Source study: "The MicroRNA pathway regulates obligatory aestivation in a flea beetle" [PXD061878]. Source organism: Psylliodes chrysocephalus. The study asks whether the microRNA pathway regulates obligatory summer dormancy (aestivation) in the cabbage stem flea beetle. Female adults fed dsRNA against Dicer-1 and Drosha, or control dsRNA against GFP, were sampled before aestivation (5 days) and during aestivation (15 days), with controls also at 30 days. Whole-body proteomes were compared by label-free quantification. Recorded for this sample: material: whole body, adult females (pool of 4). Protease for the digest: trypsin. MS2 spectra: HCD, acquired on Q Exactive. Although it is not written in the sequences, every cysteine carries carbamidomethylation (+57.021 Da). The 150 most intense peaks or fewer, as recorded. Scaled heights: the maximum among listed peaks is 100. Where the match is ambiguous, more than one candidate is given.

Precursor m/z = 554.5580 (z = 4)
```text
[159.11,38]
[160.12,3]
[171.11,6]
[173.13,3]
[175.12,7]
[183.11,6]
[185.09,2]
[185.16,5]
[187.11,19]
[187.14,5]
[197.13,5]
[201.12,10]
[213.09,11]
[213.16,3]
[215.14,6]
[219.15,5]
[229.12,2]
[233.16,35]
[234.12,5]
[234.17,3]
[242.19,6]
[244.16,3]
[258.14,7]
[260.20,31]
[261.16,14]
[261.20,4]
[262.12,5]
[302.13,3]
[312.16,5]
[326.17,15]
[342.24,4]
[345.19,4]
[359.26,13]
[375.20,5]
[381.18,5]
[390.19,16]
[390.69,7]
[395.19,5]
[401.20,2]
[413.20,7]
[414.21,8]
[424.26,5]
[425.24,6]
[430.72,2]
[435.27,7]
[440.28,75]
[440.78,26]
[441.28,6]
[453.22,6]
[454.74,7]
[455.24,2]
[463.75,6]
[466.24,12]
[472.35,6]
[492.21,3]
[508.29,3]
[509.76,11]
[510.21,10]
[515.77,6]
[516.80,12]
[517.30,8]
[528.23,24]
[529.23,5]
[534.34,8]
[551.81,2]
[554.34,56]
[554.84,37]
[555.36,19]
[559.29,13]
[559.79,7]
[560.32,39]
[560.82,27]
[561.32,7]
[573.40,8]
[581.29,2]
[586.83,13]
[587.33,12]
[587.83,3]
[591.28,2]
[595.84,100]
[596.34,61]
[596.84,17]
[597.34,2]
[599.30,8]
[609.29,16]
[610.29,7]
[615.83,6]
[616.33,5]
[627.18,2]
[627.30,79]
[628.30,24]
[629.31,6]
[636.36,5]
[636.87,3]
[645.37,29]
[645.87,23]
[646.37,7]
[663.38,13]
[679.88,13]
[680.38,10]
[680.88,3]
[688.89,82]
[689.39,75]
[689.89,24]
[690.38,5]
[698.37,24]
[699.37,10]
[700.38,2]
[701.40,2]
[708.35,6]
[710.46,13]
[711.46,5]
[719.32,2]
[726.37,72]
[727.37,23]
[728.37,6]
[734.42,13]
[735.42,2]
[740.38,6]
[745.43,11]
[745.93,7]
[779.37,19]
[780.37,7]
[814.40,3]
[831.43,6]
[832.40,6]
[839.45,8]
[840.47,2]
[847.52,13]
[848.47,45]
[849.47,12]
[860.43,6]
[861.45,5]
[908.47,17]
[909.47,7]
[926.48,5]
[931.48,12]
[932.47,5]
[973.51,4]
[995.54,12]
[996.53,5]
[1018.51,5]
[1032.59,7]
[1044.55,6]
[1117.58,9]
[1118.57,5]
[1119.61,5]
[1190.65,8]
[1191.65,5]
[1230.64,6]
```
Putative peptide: VPDLSDVISVASGQHHTIVLK
Chance of being right: 99%
Formula: C98H163N27O31 | Error: +0.9 ppm | Explained intensity: 64% | Bond coverage: 17 of 20 | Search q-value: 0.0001 | Protein match: RCC1-like domain-containing protein (PSYICH_LOCUS13160, A0A9P0DBI9) | Taxon: Psylliodes chrysocephalus | Observed mass: 2214.203 Da | Order not fixed by the main ion series: V1-P2, S5-D6, G13-Q14
Explained peaks:
  260.20 y2 +LK
  359.26 y3 +V
  472.35 y4 +I
  573.40 y5 +T
  710.46 y6 +H
  847.52 y7 +H
  424.26 y7²⁺
  1032.59 y9 +GQ
  516.80 y9²⁺
  560.32 y10²⁺ +S
  1190.65 y11 +A
  595.84 y11²⁺
  645.37 y12²⁺ +V
  688.89 y13²⁺ +S
  745.43 y14²⁺ +I
  197.13 b2 +VP
  312.16 b3 +D
  425.24 b4 +L
  627.30 b6 +SD
  726.37 b7 +V
  839.45 b8 +I
  926.48 b9 +S
  690.38 b20³⁺
  242.19 y2-H2O
  342.24 y3-NH3
  508.29 y9-NH3²⁺
  586.83 y11-H2O²⁺
  636.36 y12-H2O²⁺
  679.88 y13-H2O²⁺
  609.29 b6-H2O
  708.35 b7-H2O
  908.47 b9-H2O
  599.30 a6
  698.37 a7
  159.11 int(SV-CO)
  171.11 int(VA)
  173.13 int(LS-CO)
  183.11 int(LS-H2O)
  185.09 int(PD-CO)
  185.16 int(VI-CO)
  187.11 int(SV)
  187.14 int(TI-CO)
  201.12 int(LS)
  213.09 int(PD)
  213.16 int(VI)
  215.14 int(TI)
  229.12 int(DL)
  258.14 int(SVA)
  302.13 int(SDV)
  326.17 int(PDL)
  413.20 int(PDLS)
  528.23 int(PDLSD)
  160.12 int(SV-CO) 13C
  261.20 y2 13C
  517.30 y9²⁺ 13C
  529.23 int(PDLSD) 13C
  560.82 y10²⁺ 13C
  561.32 y10²⁺ 13C2
  587.33 y11-H2O²⁺ 13C
  587.83 y11-H2O²⁺ 13C2
  596.34 y11²⁺ 13C
  596.84 y11²⁺ 13C2
  597.34 y11²⁺ 13C3
  610.29 b6-H2O 13C
  628.30 b6 13C
  629.31 b6 13C2
  636.87 y12-H2O²⁺ 13C
  645.87 y12²⁺ 13C
  646.37 y12²⁺ 13C2
  680.38 y13-H2O²⁺ 13C
  689.39 y13²⁺ 13C
  689.89 y13²⁺ 13C2
  699.37 a7 13C
  700.38 a7 13C2
  711.46 y6 13C
  727.37 b7 13C
  728.37 b7 13C2
  745.93 y14²⁺ 13C
  909.47 b9-H2O 13C
  1191.65 y11 13C
Likely also present: IFNAEVLFR/2 at m/z 554.81, with y1 175.12, b2 261.16, b3 375.20, y3 435.27, y4 534.34, y5 663.38, y6 734.42, y8 995.54